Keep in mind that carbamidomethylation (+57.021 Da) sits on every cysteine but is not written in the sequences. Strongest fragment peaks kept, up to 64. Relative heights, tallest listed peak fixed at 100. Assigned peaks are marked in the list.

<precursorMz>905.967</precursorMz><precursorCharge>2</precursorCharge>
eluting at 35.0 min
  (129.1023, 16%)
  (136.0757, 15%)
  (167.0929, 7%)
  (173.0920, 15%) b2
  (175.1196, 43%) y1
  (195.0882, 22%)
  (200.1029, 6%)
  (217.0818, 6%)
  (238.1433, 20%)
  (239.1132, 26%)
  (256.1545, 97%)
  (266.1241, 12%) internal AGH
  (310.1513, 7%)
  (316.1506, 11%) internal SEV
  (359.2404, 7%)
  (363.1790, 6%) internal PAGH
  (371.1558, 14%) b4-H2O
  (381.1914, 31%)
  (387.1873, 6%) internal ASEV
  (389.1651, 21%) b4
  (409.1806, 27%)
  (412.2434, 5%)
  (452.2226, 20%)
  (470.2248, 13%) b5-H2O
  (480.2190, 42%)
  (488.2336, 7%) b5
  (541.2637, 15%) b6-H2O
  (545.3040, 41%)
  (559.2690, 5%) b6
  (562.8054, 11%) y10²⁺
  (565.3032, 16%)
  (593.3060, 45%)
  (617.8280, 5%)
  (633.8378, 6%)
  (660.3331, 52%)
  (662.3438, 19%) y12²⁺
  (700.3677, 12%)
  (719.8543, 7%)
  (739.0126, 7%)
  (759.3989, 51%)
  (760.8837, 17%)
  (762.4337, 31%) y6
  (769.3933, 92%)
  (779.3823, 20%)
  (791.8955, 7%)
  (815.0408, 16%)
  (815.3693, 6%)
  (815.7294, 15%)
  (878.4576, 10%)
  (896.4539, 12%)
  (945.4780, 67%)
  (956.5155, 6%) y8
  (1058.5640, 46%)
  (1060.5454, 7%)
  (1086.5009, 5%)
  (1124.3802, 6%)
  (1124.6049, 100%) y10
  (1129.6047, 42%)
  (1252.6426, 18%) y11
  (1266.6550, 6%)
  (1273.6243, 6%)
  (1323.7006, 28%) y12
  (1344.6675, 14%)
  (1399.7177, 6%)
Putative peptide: TASEVAQPAGHPVFMLR, 0.99
Mods: none; Calculated mass: 1809.9196 Da; Bond coverage: 8 of 16; Source protein: Lipoprotein (MXAN_1162, Q1DD51); Protein positions: 475-491; Neutral mass: 1809.919 Da

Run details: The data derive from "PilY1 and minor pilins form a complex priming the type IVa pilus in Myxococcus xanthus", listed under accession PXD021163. Source species: Myxococcus xanthus DK 1622. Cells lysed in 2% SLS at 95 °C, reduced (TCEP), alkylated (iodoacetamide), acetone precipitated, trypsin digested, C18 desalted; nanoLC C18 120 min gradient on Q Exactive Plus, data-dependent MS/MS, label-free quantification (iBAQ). Proteins were subjected to digestion with trypsin.